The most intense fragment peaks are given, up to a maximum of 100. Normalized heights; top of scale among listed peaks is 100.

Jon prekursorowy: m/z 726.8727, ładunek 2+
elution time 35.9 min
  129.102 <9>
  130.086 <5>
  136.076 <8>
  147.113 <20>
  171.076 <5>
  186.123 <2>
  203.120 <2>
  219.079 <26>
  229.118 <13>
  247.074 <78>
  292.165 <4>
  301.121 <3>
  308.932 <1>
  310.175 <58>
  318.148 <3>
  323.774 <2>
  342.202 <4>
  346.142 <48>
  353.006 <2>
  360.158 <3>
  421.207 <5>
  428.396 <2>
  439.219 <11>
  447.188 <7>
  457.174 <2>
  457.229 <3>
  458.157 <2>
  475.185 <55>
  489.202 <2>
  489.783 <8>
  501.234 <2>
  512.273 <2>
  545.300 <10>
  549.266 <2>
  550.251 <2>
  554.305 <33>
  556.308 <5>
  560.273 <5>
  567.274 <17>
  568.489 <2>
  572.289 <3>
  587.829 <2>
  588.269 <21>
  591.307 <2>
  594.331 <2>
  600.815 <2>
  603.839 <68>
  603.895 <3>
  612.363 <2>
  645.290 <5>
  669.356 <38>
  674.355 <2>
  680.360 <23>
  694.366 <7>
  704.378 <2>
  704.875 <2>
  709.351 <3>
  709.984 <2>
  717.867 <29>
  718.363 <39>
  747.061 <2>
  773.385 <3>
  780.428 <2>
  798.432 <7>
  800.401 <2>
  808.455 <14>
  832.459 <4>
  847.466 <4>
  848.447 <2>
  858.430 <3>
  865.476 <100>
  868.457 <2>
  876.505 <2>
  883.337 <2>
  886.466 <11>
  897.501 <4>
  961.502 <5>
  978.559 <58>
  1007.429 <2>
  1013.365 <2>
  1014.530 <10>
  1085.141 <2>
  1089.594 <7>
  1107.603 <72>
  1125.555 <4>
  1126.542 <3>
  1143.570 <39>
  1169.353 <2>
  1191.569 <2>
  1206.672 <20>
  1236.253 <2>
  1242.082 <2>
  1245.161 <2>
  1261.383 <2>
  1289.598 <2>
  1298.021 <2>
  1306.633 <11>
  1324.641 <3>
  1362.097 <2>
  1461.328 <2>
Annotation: y1 (147.11) | y2 (310.18) | y3 (439.22) | y4 (567.27) | y5 (680.36) | y6 (808.46) | y7 (865.48) | y8 (978.56) | y8 2+ (489.78) | y9 (1107.60) | y9 2+ (554.31) | y10 (1206.67) | y10 2+ (603.84) | y11 2+ (669.36) | b2 (247.07) | b3 (346.14) | b4 (475.19) | b5 (588.27) | b6 (645.29) | b7 (773.39) | b8 (886.47) | b9 (1014.53) | b10 (1143.57) | b10 2+ (572.29) | b11 (1306.63) | y1-H2O (129.10) | y1-NH3 (130.09) | y2-H2O (292.17) | y3-H2O (421.21) | y4-H2O (549.27) | y4-NH3 (550.25) | y7-H2O (847.47) | y7-NH3 (848.45) | y9-H2O (1089.59) | y9-H2O 2+ (545.30) | b4-H2O (457.17) | b8-H2O (868.46) | b10-H2O (1125.56) | b10-NH3 (1126.54) | b11-NH3 (1289.60) | a2 (219.08) | a3 (318.15) | a4 (447.19) | a5 (560.27) | precursor-H2O 2+ (717.87) | precursor-NH3 2+ (718.36) | int. GK (186.12) | int. VE (229.12) | int. VEL (342.20) | int. MVE (360.16) | Y immonium (136.08)
Rank 1: DMVELGKLQEYK
Assignment confidence: 0.99
Competing matches: none close
Modified residues: none | Precursor neutral mass: 1451.731 Da | Order not fixed by the main ion series: none

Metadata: The sample: run type: standard. For these spectra the fragmentation method was HCD. These are synthetic peptides, not a digest.